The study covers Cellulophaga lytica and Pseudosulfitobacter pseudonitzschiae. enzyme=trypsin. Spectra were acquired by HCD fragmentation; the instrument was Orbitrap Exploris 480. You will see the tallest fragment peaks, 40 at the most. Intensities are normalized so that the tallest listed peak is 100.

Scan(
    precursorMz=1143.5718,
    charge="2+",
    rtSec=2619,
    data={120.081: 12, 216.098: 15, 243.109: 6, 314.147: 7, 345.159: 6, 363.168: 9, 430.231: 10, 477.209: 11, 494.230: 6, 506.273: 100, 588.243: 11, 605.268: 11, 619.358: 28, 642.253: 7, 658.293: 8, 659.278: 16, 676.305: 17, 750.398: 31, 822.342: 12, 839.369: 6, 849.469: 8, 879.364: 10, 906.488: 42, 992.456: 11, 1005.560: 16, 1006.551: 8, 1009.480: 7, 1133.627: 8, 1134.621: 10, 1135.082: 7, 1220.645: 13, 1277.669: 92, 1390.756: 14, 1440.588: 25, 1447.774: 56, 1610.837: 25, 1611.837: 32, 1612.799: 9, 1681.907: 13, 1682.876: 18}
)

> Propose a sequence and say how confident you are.
NTFNQAYGIGSQVGVMLPFSR, confident, 99%

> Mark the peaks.
506.273 -> y4, 1277.669 -> y12, 1447.774 -> y14, 906.488 -> y8, 1611.837 -> y15 13C, 750.398 -> y6, 619.358 -> y5, 1610.837 -> y15, 676.305 -> b6, 1005.560 -> y9, 659.278 -> b6-NH3, 216.098 -> b2, 1390.756 -> y13, 1220.645 -> y11, 822.342 -> b7-NH3, 120.081 -> F immonium, 588.243 -> b5-NH3, 605.268 -> b5, 477.209 -> b4, 992.456 -> b9-NH3, 879.364 -> b8-NH3, 363.168 -> b3, 849.469 -> y7, 658.293 -> b6-H2O, 1009.480 -> b9, 314.147 -> int NQA, 345.159 -> b3-H2O, 243.109 -> int NQ, 839.369 -> b7

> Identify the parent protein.
Peptidase M48 Ste24p (Celly_0187, F0RGJ7, Cellulophaga lytica), residues 172 to 192.

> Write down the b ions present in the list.
b2, b3, b4, b5, b6, b7 and b9.